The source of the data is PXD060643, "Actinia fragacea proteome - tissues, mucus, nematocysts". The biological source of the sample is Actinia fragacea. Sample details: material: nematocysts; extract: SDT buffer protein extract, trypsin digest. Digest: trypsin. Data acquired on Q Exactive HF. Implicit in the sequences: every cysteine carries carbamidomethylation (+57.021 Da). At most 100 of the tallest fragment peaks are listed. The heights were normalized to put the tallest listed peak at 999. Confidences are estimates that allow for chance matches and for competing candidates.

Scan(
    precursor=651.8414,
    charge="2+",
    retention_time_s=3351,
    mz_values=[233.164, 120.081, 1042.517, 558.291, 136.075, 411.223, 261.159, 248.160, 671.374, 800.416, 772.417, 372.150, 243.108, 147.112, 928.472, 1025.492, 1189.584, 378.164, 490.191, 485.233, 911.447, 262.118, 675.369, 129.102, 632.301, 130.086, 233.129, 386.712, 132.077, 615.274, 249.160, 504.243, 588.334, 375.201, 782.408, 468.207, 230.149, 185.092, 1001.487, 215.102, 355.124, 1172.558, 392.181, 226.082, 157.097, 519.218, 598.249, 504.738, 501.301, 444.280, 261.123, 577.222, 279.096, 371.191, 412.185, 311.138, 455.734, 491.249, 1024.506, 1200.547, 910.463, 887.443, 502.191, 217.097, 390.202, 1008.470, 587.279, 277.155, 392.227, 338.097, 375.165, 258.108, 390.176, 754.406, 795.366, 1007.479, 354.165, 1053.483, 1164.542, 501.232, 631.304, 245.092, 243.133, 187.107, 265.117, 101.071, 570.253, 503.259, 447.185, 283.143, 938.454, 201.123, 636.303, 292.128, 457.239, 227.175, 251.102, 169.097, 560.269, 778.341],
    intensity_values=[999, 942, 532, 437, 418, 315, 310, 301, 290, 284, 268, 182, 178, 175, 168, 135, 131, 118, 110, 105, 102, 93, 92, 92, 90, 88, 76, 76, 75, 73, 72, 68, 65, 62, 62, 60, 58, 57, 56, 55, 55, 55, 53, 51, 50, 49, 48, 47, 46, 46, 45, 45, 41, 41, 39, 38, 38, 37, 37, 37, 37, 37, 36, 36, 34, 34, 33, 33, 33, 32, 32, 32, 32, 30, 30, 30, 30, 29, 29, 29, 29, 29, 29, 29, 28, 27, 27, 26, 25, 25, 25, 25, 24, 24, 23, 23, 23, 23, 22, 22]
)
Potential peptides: {"LFNQEIFYTK": 0.99}
PTMs: none
Molecular formula: C63H91N13O17
Theoretical neutral mass: 1301.6656 Da
Precursor error: +2.0 ppm
Bonds covered: 9 of 9
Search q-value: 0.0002
Protein: Vitellogenin-1-like isoform X1 (LOC116292966, A0A6P8HU09)
Location: 818-827
Observed mass: 1301.668 Da
Stretches of unproven order: none
Ions assigned:
imm(Q) 101.071
imm(F) 120.081
y1-H2O 129.102
y1-NH3 130.086
imm(Y) 136.075
y1 147.112
y2-H2O 230.149
a2 233.164
NQ internal 243.108
EI internal 243.133
y2 248.160
QE internal 258.108
b2 261.159
FN internal 262.118
YT internal 265.117
FY-CO internal 283.143
FY internal 311.138
QEI internal 371.191
NQE internal 372.150
b3 375.201
FNQ internal 390.176
EIF internal 390.202
y3 411.223
FYT internal 412.185
y7-H2O++ 455.734
NQEI internal 485.233
b4 503.259
FNQE internal 519.218
y4 558.291
b5-NH3 615.274
b5 632.301
y5 671.374
y6-H2O 782.408
y6 800.416
y7-H2O 910.463
y7-NH3 911.447
y7 928.472
y8-H2O 1024.506
y8-NH3 1025.492
y8 1042.517
y9-NH3 1172.558
y9 1189.584